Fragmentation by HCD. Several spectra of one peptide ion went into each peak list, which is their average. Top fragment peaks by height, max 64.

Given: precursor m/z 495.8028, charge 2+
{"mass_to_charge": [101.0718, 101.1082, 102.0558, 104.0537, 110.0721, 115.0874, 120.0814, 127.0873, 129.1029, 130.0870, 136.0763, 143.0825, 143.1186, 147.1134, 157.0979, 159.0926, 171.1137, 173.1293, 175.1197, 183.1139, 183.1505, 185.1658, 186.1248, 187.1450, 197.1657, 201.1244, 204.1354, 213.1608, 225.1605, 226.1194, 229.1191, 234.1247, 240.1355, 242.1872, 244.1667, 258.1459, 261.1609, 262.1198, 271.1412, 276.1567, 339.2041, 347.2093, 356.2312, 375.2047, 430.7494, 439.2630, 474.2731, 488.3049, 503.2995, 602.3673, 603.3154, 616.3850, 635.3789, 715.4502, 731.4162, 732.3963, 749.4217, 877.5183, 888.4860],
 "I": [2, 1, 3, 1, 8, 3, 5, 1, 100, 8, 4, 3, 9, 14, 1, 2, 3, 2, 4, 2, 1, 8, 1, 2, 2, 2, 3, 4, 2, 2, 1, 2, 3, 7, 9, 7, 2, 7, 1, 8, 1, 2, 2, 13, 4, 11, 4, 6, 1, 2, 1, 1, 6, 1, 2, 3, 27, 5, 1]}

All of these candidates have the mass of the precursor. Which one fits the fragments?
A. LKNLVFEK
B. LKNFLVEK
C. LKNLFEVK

Choose B, LKNFLVEK.

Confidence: almost certain
Fragment annotation:
immonium K 101.1082
immonium E 102.0558
immonium F 120.0814
y1-H2O 129.1029
y1-NH3 130.0870
y1 147.1134
b2-NH3 225.1605
b2 242.1872
y2-H2O 258.1459
y2 276.1567
b3-NH3 339.2041
b3 356.2312
internal NFL 375.2047
y7-NH3^2 430.7494
y7^2 439.2630
internal NFLV 474.2731
y4 488.3049
b4 503.2995
b5 616.3850
y5 635.3789
b6 715.4502
y6-H2O 731.4162
y6-NH3 732.3963
y6 749.4217
y7 877.5183